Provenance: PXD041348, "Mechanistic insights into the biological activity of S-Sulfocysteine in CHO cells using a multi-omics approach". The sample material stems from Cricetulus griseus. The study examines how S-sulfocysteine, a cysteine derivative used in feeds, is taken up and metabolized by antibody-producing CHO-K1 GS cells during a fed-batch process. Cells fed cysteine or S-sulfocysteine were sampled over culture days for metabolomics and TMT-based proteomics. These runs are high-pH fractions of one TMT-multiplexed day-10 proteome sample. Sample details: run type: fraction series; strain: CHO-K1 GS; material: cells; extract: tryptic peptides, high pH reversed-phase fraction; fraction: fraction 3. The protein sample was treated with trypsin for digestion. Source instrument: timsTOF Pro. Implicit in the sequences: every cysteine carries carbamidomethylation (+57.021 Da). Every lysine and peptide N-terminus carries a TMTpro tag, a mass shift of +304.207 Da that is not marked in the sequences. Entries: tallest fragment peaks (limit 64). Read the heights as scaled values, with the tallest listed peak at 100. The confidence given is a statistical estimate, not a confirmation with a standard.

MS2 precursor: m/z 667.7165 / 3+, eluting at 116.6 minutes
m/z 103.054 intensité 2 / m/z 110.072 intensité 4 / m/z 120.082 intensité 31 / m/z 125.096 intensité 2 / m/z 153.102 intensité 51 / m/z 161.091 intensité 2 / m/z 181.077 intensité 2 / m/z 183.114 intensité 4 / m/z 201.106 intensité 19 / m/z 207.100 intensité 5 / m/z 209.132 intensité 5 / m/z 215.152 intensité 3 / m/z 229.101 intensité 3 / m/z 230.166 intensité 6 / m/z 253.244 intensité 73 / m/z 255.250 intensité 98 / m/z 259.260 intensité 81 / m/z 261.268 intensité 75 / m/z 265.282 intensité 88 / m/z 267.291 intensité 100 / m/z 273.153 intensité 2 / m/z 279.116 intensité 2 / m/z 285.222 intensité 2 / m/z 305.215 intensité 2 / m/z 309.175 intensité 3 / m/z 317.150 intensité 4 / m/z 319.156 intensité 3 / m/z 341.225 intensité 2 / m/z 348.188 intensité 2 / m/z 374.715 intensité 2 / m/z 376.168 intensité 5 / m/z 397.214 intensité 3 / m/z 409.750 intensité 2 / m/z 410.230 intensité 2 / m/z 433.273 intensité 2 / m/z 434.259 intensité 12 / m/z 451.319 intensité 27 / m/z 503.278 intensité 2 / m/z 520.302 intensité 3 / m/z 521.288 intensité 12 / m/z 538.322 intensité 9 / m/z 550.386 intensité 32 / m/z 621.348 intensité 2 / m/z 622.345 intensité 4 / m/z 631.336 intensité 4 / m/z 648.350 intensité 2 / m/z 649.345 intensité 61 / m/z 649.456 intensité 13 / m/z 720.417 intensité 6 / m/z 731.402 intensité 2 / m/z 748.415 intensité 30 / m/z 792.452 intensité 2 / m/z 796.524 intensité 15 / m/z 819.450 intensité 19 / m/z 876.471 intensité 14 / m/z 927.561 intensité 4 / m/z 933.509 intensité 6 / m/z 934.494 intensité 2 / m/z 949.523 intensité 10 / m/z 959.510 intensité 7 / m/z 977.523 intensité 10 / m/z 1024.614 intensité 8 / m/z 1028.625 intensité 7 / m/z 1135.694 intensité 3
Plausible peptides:
1. ESQVAGTPMFVVK	0.99
PTMs: only the fixed ones
Chemical formula: C78[13C]14H151N17[15N]4O25S
Error: +0.7 ppm
Cleavages seen: 12 of 12
Precursor neutral mass: 2000.128 Da
Termini: one end was not made by the enzyme
Residues the ladder does not order: none
Ions assigned: b3 649.345, y2 550.386, Imm-F 120.082, b4 748.415, y1 451.319, b5 819.450, y4 796.524, b6 876.471, y3 649.456, b1 434.259, b2 521.288, a7 949.523, b7 977.523, y6 1024.614, b7-H2O 959.510, a4 720.417, int(PMF) 376.168, b3-H2O 631.336, y5 927.561, a3 621.348, b2-H2O 503.278, tag ion 305.215